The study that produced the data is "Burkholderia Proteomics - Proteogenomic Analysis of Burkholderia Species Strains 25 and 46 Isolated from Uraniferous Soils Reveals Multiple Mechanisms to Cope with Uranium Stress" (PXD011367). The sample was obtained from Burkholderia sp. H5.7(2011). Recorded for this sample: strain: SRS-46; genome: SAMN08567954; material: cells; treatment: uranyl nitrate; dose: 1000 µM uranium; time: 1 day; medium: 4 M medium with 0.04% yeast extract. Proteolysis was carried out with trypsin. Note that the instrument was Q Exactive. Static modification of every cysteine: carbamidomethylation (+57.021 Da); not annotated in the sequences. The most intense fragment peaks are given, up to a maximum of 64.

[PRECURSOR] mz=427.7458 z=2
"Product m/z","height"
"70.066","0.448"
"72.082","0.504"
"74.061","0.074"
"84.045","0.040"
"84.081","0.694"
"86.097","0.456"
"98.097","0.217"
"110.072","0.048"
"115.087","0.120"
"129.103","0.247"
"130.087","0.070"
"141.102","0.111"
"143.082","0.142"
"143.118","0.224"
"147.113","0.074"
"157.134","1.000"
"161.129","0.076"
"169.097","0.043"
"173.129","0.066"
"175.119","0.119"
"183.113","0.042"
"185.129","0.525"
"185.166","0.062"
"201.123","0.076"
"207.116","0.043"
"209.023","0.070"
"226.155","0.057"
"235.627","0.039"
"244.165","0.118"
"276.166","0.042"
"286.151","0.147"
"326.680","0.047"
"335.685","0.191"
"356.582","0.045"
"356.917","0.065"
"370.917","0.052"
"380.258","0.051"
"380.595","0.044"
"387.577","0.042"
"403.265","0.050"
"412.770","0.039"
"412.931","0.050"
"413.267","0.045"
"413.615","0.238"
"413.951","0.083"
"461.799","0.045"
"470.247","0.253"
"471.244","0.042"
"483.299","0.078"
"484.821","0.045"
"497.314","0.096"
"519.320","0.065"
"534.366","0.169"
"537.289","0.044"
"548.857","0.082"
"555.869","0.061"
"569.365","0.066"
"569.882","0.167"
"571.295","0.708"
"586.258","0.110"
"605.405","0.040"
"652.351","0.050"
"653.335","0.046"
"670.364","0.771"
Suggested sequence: AIVTGHTR
Probability correct: 0.99
PTMs: none
Calculated mass: 853.4770 Da
Precursor error: +0.1 ppm
Share of listed intensity explained: 52%
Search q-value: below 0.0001
Measured neutral mass: 853.477 Da
Stretches of unproven order: A1-I2, G5-H6
Peak annotations:
  175.119 y1
  276.166 y2
  470.247 y4
  235.627 y4 2+
  571.295 y5
  286.151 y5 2+
  670.364 y6
  335.685 y6 2+
  185.129 b2
  652.351 y6-H2O
  653.335 y6-NH3
  326.680 y6-H2O 2+
  157.134 a2
  173.129 int VT-CO
  183.113 int VT-H2O
  201.123 int VT
  72.082 V immonium
  74.061 T immonium
  86.097 L/I immonium
  110.072 H immonium